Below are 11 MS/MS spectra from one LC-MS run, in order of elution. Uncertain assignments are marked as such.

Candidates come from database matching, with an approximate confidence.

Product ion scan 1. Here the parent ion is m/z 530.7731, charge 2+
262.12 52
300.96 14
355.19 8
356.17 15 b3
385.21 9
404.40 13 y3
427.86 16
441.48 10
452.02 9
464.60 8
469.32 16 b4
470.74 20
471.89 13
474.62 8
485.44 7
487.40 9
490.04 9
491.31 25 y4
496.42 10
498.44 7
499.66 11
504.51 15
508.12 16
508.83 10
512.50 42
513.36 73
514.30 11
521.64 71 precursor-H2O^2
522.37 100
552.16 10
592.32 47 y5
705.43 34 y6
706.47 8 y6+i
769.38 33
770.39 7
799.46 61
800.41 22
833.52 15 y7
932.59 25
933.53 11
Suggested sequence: LNQLTSNN(+0.98)R
Confidence in the match: 70%
Also possible: LNQLTSN(+0.98)NR [30%]

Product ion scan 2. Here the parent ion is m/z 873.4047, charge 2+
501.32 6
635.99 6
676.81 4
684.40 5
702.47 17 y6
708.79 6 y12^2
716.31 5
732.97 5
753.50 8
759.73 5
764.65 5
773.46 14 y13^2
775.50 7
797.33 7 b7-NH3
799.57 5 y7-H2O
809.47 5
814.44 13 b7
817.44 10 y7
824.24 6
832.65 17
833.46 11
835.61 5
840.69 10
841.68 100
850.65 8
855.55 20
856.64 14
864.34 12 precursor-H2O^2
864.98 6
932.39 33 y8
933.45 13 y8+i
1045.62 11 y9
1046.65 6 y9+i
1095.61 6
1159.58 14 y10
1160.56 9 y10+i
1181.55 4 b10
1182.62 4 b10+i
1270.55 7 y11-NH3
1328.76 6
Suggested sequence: SLEEQNLN(+0.98)DHM(+15.99)TGIK
Confidence in the match: 98%
Also possible: -

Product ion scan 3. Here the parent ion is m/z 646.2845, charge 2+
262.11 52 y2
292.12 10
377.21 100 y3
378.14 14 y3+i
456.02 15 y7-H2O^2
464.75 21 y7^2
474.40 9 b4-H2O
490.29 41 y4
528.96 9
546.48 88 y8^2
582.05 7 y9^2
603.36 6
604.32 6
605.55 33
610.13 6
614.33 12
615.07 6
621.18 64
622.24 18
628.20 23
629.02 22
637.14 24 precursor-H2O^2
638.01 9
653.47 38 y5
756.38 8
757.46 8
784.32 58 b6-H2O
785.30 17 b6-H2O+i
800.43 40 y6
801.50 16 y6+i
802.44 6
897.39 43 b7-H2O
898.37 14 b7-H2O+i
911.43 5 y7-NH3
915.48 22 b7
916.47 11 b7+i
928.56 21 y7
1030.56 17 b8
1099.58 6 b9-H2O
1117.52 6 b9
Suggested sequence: EAYQM(+15.99)YLN(+0.98)SR
Confidence in the match: 99%
Also possible: -

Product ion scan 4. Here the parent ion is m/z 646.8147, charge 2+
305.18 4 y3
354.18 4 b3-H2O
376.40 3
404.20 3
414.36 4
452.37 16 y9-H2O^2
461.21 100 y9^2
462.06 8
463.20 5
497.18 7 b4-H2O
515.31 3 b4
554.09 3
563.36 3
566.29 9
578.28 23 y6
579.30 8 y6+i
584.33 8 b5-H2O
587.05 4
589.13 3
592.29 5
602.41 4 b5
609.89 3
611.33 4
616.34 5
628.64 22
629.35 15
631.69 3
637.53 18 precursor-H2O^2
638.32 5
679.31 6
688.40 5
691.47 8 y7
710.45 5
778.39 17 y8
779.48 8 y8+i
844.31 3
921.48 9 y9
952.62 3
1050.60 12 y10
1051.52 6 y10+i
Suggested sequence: EIEE(+14.02)SIDSATGK
Confidence in the match: 90%
Also possible: -

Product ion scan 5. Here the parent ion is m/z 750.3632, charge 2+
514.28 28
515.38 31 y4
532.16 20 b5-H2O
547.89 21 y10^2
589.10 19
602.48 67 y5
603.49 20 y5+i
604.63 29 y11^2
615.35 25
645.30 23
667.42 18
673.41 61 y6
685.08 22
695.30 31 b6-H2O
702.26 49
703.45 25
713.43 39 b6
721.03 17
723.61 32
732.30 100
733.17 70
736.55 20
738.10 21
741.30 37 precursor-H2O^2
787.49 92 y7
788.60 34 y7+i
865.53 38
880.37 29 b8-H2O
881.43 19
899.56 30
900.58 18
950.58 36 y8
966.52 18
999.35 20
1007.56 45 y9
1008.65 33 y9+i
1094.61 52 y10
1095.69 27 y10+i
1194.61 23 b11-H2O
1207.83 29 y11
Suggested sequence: EM(+31.99)ISGYNASNIIR
Confidence in the match: 85%
Also possible: -

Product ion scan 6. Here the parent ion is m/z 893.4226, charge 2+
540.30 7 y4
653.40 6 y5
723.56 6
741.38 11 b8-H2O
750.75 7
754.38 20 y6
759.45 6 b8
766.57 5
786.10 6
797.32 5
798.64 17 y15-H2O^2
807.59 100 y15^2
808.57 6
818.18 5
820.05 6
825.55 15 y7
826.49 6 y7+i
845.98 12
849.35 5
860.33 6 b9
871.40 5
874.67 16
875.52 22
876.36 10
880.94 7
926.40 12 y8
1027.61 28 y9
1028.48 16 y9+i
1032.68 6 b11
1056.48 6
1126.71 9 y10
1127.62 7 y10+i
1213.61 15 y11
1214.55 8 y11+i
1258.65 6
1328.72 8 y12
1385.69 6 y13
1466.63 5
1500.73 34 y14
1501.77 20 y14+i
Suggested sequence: TAIN(+0.98)GDSVTTATIDDYK
Confidence in the match: 98%
Also possible: -

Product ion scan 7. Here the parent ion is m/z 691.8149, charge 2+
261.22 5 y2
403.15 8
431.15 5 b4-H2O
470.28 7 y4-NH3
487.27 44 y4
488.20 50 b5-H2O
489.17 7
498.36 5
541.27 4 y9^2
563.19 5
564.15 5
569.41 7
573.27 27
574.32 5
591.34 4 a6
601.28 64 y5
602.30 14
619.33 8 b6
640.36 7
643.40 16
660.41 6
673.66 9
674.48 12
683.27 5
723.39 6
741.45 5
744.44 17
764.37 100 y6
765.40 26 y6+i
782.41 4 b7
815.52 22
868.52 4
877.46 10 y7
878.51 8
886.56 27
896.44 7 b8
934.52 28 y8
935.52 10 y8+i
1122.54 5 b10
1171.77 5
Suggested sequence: EN(+0.98)GFGIYNPENK
Confidence in the match: 98%
Also possible: -

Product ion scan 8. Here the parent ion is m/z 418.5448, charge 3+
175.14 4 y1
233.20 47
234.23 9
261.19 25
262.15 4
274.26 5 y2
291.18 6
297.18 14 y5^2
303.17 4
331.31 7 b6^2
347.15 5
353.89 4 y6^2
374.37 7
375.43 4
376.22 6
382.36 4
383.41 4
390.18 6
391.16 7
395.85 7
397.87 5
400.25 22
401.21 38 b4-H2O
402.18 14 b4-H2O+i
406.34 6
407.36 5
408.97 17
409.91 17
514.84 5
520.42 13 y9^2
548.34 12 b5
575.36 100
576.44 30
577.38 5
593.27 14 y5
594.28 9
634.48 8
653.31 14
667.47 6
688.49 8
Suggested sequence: TIGFELN(+0.98)GM(+15.99)VR
Confidence in the match: 98%
Also possible: -

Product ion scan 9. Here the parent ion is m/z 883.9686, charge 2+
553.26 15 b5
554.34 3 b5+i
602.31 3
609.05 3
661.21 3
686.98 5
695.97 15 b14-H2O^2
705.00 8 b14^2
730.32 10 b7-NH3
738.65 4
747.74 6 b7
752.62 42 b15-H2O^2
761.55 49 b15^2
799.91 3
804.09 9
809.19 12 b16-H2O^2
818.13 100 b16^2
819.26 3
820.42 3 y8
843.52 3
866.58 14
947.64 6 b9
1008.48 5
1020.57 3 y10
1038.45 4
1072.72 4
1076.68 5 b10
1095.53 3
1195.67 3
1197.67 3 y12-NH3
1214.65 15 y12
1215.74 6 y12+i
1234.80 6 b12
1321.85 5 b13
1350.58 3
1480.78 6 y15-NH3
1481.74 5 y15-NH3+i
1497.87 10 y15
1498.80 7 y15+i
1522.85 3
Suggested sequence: LRPGEPPTVESASSLLN
Confidence in the match: 99%
Also possible: -

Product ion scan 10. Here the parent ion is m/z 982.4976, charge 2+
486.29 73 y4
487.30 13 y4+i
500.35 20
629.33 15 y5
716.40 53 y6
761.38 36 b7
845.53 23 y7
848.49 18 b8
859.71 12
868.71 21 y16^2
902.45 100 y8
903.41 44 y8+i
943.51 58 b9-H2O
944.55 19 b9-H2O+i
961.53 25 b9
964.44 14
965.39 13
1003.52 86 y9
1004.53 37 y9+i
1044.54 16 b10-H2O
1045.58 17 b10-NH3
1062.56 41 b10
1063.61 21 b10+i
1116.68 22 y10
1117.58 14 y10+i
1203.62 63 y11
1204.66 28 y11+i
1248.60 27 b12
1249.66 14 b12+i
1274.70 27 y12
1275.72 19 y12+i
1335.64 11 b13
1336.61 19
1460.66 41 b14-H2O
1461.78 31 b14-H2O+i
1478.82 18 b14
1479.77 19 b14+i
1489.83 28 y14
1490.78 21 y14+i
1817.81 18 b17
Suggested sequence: DLFVSQASLTGESE(+14.02)PIEK
Confidence in the match: 90%
Also possible: -

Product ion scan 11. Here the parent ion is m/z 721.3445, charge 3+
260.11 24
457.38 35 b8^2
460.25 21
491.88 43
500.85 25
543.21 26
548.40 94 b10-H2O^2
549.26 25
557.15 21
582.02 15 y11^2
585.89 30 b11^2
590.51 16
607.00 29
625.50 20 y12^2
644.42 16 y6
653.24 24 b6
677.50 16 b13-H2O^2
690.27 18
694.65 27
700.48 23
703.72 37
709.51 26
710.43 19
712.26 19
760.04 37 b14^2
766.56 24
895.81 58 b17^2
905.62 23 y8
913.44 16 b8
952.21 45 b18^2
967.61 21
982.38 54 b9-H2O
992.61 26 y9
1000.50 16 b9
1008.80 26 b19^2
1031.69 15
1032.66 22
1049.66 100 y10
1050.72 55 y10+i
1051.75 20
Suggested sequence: MM(+31.99)ATGEIM(+15.99)SIGSNFEAAILK
Confidence in the match: 15%
Also possible: M(+31.99)MATGEIM(+15.99)SIGSNFEAAILK [15%]; M(+31.99)M(+15.99)ATGEIMSIGSNFEAAILK [5%]

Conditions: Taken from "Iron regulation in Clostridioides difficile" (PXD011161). Taxon: Clostridioides difficile 050-P50-2011. Sample details: material: cells (cytoplasmic proteome); genotype: wild type; treatment: high iron; dose: 15 µM iron; time: exponential growth phase; medium: Clostridium difficile minimal medium (CDMM). The digesting enzyme was trypsin. The fragmentation method was CID, and the measurements were made on LTQ Orbitrap Elite. Low-resolution MS/MS; allow 0.5 m/z on fragment masses.